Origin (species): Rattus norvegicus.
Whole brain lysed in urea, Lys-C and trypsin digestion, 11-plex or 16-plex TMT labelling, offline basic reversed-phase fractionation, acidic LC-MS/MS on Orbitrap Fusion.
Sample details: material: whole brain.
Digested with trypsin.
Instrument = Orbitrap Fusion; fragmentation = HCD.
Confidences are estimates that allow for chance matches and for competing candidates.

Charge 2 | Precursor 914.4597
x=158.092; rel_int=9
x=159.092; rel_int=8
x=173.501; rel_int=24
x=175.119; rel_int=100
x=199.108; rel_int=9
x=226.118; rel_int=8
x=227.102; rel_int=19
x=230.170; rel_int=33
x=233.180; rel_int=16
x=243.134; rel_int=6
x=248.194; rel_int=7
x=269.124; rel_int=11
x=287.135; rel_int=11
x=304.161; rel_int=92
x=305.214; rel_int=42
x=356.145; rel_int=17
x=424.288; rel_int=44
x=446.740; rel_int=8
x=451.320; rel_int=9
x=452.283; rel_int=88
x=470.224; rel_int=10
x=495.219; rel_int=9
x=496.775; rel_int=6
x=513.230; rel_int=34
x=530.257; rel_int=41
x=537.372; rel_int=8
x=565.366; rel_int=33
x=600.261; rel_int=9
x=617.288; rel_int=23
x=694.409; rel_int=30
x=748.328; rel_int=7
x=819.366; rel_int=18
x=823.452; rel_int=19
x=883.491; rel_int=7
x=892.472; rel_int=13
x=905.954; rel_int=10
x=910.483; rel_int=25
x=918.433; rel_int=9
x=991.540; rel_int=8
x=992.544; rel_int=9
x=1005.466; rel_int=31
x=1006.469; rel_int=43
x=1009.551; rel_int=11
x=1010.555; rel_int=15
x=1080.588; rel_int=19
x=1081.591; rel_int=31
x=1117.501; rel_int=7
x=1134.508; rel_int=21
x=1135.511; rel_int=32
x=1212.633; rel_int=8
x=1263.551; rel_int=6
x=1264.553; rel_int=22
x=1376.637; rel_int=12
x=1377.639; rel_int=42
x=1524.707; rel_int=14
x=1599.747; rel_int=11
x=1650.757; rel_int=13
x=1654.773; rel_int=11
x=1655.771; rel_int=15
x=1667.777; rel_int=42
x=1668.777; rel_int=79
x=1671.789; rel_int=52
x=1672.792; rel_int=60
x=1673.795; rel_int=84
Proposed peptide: (+304.21)-FLEESVAMSPEER
Estimated confidence: 0.99
Formula: C73[13C]7H127N17[15N]2O27S; Calculated monoisotopic mass: 1826.9045 Da; Precursor error: +0.2 ppm; Matched intensity: 53%; Bonds covered: 11 of 12; Protein's organism: Rattus norvegicus; Residues whose order the peaks leave open: P10-E11
Peaks accounted for: 175.119 = y1, 304.161 = y2, 530.257 = y4, 617.288 = y5, 748.328 = y6, 819.366 = y7, 918.433 = y8, 1005.466 = y9, 1134.508 = y10, 1263.551 = y11, 1376.637 = y12, 452.283 = b1, 565.366 = b2, 694.409 = b3, 823.452 = b4, 910.483 = b5, 1009.551 = b6, 1080.588 = b7, 158.092 = y1-NH3, 287.135 = y2-NH3, 513.230 = y4-NH3, 600.261 = y5-NH3, 892.472 = b5-H2O, 991.540 = b6-H2O, 424.288 = a1, 537.372 = a2, 905.954 = parent-NH3(2+), 199.108 = int. PE-CO, 227.102 = int. PE, 243.134 = int. LE, 356.145 = int. PEE, 305.214 = whole tag, 992.544 = b6-H2O M+1